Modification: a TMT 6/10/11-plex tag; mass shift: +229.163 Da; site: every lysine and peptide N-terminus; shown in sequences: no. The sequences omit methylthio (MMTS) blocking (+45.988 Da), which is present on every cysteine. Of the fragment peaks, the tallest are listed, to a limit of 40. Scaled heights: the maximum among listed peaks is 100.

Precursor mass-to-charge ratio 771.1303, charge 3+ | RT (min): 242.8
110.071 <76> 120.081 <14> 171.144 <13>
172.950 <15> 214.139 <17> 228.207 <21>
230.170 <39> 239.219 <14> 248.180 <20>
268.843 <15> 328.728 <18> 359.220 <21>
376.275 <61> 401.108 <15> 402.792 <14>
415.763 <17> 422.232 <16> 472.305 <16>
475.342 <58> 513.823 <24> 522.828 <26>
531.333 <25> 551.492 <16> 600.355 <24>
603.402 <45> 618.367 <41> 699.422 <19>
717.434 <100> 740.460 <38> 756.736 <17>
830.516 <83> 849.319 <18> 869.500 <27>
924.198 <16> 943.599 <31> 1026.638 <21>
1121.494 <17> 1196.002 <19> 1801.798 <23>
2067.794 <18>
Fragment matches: y1 +K = 376.275; y2 +V = 475.342; y3 +Q = 603.402; y4 +H = 740.460; y5 +E = 869.500; b3 +STI = 531.333; b4 +S = 618.367; b5 +V = 717.434; b6 +I = 830.516; b7 +L = 943.599; b4-H2O = 600.355; b5-H2O = 699.422; b8-H2O = 1026.638; imm H = 110.071; intact tag = 230.170
Possible sequences: {"STISVILTVEAVEHQVK": 0.99}
Modified residues: only the fixed ones
Chemical formula: C98[13C]8H181N23[15N]2O31
Calculated monoisotopic mass: 2310.3564 Da
Explained intensity: 61%
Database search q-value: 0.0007
Neutral mass: 2310.369 Da

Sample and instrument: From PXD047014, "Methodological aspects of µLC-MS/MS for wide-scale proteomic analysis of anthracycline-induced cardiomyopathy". The sample derives from Oryctolagus cuniculus. Sample conditions: strain: New Zealand White; material: left ventricular myocardium; tmt channels: daunorubicin-treated and saline control, 3 animals each. The peptides come from proteins digested with trypsin. Fragment spectra were generated by HCD and measured on Q Exactive.